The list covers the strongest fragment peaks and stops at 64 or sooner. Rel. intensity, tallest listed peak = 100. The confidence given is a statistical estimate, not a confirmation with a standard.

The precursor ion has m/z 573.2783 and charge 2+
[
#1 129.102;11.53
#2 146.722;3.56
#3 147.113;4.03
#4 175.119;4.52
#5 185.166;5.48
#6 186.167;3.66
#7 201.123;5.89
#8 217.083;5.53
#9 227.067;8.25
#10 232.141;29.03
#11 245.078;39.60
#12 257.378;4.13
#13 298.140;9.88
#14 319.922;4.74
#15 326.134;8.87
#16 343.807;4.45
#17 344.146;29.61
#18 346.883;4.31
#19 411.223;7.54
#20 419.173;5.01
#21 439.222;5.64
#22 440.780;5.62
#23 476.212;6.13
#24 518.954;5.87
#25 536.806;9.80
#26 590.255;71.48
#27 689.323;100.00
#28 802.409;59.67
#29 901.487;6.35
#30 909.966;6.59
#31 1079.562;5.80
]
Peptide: Q[Deamidated]DVIVNEDGR [99%]
Modified residues: deamidation on Q1; Backbone bonds with an ion: 7 of 9; Taxon: Homo sapiens; Residues whose order the peaks leave open: Q1-D2, E7-D8
Labelled peaks:
[
#1 129.102;11.53 "n/a"
#2 146.722;3.56 "n/a"
#3 147.113;4.03 "n/a"
#4 175.119;4.52 "y1"
#5 185.166;5.48 "n/a"
#6 186.167;3.66 "n/a"
#7 201.123;5.89 "n/a"
#8 217.083;5.53 "a2"
#9 227.067;8.25 "b2-H2O"
#10 232.141;29.03 "y2"
#11 245.078;39.60 "b2"
#12 257.378;4.13 "n/a"
#13 298.140;9.88 "n/a"
#14 319.922;4.74 "n/a"
#15 326.134;8.87 "b3-H2O"
#16 343.807;4.45 "n/a"
#17 344.146;29.61 "b3"
#18 346.883;4.31 "n/a"
#19 411.223;7.54 "n/a"
#20 419.173;5.01 "n/a"
#21 439.222;5.64 "b4-H2O"
#22 440.780;5.62 "n/a"
#23 476.212;6.13 "y4"
#24 518.954;5.87 "n/a"
#25 536.806;9.80 "n/a"
#26 590.255;71.48 "y5"
#27 689.323;100.00 "y6"
#28 802.409;59.67 "y7"
#29 901.487;6.35 "n/a"
#30 909.966;6.59 "n/a"
#31 1079.562;5.80 "n/a"
]

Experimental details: Taxonomy: Homo sapiens. These are HCD spectra.